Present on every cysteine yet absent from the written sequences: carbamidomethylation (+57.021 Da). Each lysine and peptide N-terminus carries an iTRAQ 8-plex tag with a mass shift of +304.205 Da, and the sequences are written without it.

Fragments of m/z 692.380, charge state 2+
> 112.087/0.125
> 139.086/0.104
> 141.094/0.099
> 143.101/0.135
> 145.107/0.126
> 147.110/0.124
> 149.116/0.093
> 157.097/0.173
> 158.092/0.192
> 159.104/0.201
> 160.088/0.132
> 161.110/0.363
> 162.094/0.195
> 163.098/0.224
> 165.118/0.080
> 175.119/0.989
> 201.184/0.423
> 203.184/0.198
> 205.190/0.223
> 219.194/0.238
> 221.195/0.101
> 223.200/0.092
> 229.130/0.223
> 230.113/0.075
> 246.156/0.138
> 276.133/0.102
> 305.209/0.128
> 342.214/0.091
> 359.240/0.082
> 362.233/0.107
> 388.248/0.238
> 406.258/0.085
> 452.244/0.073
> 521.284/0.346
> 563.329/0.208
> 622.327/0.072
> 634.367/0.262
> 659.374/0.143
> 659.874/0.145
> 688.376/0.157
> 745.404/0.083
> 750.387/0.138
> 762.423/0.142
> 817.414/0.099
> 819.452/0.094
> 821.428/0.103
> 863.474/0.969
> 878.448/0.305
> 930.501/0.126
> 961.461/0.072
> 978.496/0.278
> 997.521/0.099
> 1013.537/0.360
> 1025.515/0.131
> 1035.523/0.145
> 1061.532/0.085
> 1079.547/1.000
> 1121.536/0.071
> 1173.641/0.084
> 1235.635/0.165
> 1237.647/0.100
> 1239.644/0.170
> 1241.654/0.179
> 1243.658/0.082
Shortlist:
  TDTQAGFIAR: near certain
Mods: only the fixed ones
Calculated monoisotopic mass: 1382.7461 Da
Intensity explained: 43%
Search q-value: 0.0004
Order not shown by the fragments: none
Peak assignments:
* 175.119 = y1
* 246.156 = y2
* 359.240 = y3
* 563.329 = y5
* 634.367 = y6
* 762.423 = y7
* 863.474 = y8
* 978.496 = y9
* 406.258 = b1
* 521.284 = b2
* 622.327 = b3
* 750.387 = b4
* 821.428 = b5
* 878.448 = b6
* 1025.515 = b7
* 158.092 = y1-NH3
* 229.130 = y2-NH3
* 342.214 = y3-NH3
* 745.404 = y7-NH3
* 961.461 = y9-NH3
* 997.521 = a7
* 276.133 = internal AGF
* 112.087 = immonium R-NH3
* 305.209 = intact tag

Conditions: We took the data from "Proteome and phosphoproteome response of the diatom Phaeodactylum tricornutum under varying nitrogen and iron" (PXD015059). The specimen is from Phaeodactylum tricornutum. Experimental condition: material: cells. The peptides result from digestion with trypsin. Measurements were performed with LTQ Orbitrap Velos as the instrument.